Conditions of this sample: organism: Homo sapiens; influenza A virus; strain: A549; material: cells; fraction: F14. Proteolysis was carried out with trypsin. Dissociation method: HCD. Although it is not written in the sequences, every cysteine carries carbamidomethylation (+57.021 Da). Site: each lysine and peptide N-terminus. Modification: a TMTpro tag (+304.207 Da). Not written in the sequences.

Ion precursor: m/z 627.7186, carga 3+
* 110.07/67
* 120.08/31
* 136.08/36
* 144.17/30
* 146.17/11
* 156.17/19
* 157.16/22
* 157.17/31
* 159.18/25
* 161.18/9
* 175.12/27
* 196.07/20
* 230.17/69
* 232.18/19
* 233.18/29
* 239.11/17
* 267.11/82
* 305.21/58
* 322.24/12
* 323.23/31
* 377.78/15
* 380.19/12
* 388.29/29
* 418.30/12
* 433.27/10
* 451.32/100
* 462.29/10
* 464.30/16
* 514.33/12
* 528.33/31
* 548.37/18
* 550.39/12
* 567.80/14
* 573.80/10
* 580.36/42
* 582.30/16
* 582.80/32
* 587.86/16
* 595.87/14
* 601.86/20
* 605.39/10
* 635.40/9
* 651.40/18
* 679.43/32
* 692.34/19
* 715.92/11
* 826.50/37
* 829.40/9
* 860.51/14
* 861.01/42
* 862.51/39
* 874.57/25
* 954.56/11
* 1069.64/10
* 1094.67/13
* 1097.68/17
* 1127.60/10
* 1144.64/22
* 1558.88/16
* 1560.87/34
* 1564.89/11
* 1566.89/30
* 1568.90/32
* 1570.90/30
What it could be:
- KW(kyn)QFVEK	highly likely, 90%
Chemical formula: C70[13C]21H144N14[15N]6O21
Theoretical neutral mass: 1880.1342 Da
Mass error: -0.1 ppm
Matched intensity: 28%
Cleavages seen: 6 of 6
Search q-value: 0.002
Protein match: Ribonuclease H2 subunit A (RNASEH2A, O75792)
Protein positions: 192-198
Neutral mass: 1880.134 Da
Peak annotations:
* 110.07/67 = n/a
* 120.08/31 = imm(F)
* 136.08/36 = n/a
* 144.17/30 = n/a
* 146.17/11 = n/a
* 156.17/19 = n/a
* 157.16/22 = n/a
* 157.17/31 = n/a
* 159.18/25 = n/a
* 161.18/9 = n/a
* 175.12/27 = n/a
* 196.07/20 = n/a
* 230.17/69 = n/a
* 232.18/19 = n/a
* 233.18/29 = n/a
* 239.11/17 = n/a
* 267.11/82 = n/a
* 305.21/58 = cleaved tag
* 322.24/12 = n/a
* 323.23/31 = n/a
* 377.78/15 = n/a
* 380.19/12 = n/a
* 388.29/29 = n/a
* 418.30/12 = n/a
* 433.27/10 = n/a
* 451.32/100 = y1
* 462.29/10 = n/a
* 464.30/16 = b2++
* 514.33/12 = n/a
* 528.33/31 = b3++
* 548.37/18 = n/a
* 550.39/12 = n/a
* 567.80/14 = n/a
* 573.80/10 = n/a
* 580.36/42 = y2
* 582.30/16 = n/a
* 582.80/32 = n/a
* 587.86/16 = n/a
* 595.87/14 = n/a
* 601.86/20 = b4++
* 605.39/10 = n/a
* 635.40/9 = n/a
* 651.40/18 = b5++
* 679.43/32 = y3
* 692.34/19 = n/a
* 715.92/11 = b6++
* 826.50/37 = y4
* 829.40/9 = n/a
* 860.51/14 = n/a
* 861.01/42 = n/a
* 862.51/39 = n/a
* 874.57/25 = n/a
* 954.56/11 = y5
* 1069.64/10 = n/a
* 1094.67/13 = n/a
* 1097.68/17 = n/a
* 1127.60/10 = y6-NH3
* 1144.64/22 = y6
* 1558.88/16 = n/a
* 1560.87/34 = n/a
* 1564.89/11 = n/a
* 1566.89/30 = n/a
* 1568.90/32 = n/a
* 1570.90/30 = n/a